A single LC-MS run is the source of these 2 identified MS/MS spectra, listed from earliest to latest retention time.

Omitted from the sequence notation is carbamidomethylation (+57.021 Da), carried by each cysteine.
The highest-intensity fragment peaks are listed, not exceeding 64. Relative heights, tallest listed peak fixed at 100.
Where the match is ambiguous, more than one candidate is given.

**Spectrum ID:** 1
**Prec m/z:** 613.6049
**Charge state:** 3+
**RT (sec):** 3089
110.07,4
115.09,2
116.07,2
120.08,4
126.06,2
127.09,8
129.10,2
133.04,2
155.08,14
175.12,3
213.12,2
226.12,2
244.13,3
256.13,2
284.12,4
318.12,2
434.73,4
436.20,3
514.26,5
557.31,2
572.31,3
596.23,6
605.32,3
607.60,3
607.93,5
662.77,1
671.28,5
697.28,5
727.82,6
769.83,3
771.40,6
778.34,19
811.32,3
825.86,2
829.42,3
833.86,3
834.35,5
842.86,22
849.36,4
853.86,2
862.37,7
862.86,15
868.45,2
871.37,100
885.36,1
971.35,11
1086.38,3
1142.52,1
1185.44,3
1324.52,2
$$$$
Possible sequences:
1. PGETIRVDCNTCTCR [0.99]
Chemical formula: C70H119N25O27S3 | Theoretical neutral mass: 1837.7869 Da | Explained intensity: 84% | Observed mass: 1837.793 Da | Order not fixed by the main ion series: T13-C14
Ion assignments:
mz,ion
871.37,y14(2+)
842.86,y13(2+)
778.34,y12(2+)
862.86,y14-17(2+)
155.08,b2
971.35,y7
127.09,a2
862.37,y14-18(2+)
596.23,y4
727.82,y11(2+)
607.93,precursor-17(3+)
697.28,y5
671.28,y10(2+)
834.35,y13-17(2+)
284.12,b3
434.73,b8(2+)
175.12,y1
769.83,y12-17(2+)
436.20,y3
833.86,y13-18(2+)
1086.38,y8
607.60,precursor-18(3+)
1185.44,y9
811.32,y6
1324.52,y10-17
868.45,b8
256.13,a3
133.04,Imm-C(cam)
318.12,y2-17
1142.52,b10
662.77,y10-17(2+)

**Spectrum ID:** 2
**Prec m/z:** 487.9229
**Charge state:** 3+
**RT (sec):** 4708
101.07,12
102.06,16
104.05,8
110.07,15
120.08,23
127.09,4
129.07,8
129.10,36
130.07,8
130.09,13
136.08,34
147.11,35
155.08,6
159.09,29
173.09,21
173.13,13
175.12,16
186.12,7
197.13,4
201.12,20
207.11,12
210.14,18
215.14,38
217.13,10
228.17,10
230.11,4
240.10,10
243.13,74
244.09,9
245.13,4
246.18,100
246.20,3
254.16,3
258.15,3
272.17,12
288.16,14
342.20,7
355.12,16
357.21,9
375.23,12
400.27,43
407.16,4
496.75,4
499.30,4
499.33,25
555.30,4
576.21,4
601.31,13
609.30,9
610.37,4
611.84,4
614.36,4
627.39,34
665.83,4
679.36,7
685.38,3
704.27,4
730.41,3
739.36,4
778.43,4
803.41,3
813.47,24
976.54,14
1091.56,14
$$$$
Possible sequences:
1. IEQDYWQVPRK [0.99]
Chemical formula: C67H100N18O19 | Theoretical neutral mass: 1460.7412 Da | Explained intensity: 52% | Observed mass: 1460.747 Da | Order not fixed by the main ion series: I1-E2, P9-R10
Ion assignments:
mz,ion
243.13,b2
400.27,y3
215.14,a2
129.10,y1-18
147.11,y1
136.08,Imm-Y
627.39,y5
159.09,Imm-W
499.33,y4
813.47,y6
102.06,Imm-E
1091.56,y8
976.54,y7
130.09,y1-17
601.31,y9-18(2+)
101.07,Imm-Q
244.09,internal QD
407.16,internal QDY
197.13,internal VP
665.83,y10-18(2+)
610.37,y5-17
254.16,internal PR

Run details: The sample is from Homo sapiens. Conditions of this sample: material: stimulated saliva; extract: LysC and trypsin digest; method: nano-LC C18 reversed phase, Q Exactive HF, top12 DDA HCD. The digest was prepared with trypsin. Acquired with HCD fragmentation.